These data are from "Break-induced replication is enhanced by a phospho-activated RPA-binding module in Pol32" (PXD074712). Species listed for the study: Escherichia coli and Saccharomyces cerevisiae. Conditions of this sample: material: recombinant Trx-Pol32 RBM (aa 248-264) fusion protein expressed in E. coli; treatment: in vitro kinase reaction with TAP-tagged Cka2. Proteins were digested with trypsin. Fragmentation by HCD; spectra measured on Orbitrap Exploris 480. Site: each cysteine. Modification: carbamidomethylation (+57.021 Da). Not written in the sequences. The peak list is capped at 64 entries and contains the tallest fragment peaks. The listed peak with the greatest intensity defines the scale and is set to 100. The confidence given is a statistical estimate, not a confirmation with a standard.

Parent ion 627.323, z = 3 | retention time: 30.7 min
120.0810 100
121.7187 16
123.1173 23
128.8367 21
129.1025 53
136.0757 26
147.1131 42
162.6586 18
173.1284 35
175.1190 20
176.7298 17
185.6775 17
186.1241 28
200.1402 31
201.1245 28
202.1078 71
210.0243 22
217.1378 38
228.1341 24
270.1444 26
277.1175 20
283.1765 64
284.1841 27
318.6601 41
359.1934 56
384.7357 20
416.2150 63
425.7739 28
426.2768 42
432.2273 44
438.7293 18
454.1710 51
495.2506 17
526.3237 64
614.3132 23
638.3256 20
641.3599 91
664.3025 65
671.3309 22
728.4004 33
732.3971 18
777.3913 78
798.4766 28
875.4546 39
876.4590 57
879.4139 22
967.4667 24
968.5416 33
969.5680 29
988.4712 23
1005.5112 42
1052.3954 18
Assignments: Imm-F = 120.0810; y1-H2O = 129.1025; y1 = 147.1131; internal-PGK = 283.1765; y3 = 359.1934; b8++ = 438.7293; b4 = 454.1710; y6 = 641.3599; b6 = 664.3025; y7 = 728.4004; b7 = 777.3913; y8 = 875.4546; b8 = 876.4590; b9-NH3 = 988.4712; b9 = 1005.5112
Best match: SDHNPLLVEFSPGKPDK
P(correct): 99%
Other possibilities: none close
Mods: none
Chemical formula: C84H130N22O27
Monoisotopic mass: 1878.9476 Da
Backbone bonds with an ion: 9 of 16
Protein: UPF0294 protein YafD (yafD, P0A8U4)
Protein positions: 250-266
Species: Escherichia coli
Precursor neutral mass: 1878.947 Da
Termini: one end was not made by the enzyme
Order taken from the database: S1-N4, P5-L6, P12-K14, P15-D16